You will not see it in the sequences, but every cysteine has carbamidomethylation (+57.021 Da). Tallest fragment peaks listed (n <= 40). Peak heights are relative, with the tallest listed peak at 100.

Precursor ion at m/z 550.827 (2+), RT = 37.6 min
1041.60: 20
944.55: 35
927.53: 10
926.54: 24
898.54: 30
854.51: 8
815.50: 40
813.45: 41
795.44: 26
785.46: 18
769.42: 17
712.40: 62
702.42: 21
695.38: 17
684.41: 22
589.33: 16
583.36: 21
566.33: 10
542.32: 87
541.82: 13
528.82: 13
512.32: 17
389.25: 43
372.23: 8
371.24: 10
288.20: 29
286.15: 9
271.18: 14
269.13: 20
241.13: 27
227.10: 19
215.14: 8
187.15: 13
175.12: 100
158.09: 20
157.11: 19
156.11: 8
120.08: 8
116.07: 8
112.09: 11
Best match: REILAETIR (near certain, 99%)
Modifications: none
Elemental formula: C47H85N15O15
Bonds covered: 8 of 8
Protein: Centrosomal protein of 76 kDa (CEP76, Q8TAP6)
Location: 29-37
Peak assignments: y1 175.12; parent-NH3++ 542.32; b6 712.40; y3 389.25; b7 813.45; y7 815.50; y8 944.55; a8 898.54; y2 288.20; b7-H2O 795.44; b8 926.54; y6-H2O 684.41; b5 583.36; y6 702.42; b2-NH3 269.13; y1-NH3 158.09; y1-H2O 157.11; a7 785.46; b4 512.32; b6-NH3 695.38; y5 589.33; y2-NH3 271.18; parent-H2O++ 541.82; internal TI-CO 187.15; immonium R-NH3 112.09; b5-NH3 566.33; y8-NH3 927.53; a3 371.24; b2 286.15; internal TI 215.14; y3-NH3 372.23

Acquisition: Taxon: Homo sapiens. Spectra were acquired by HCD fragmentation.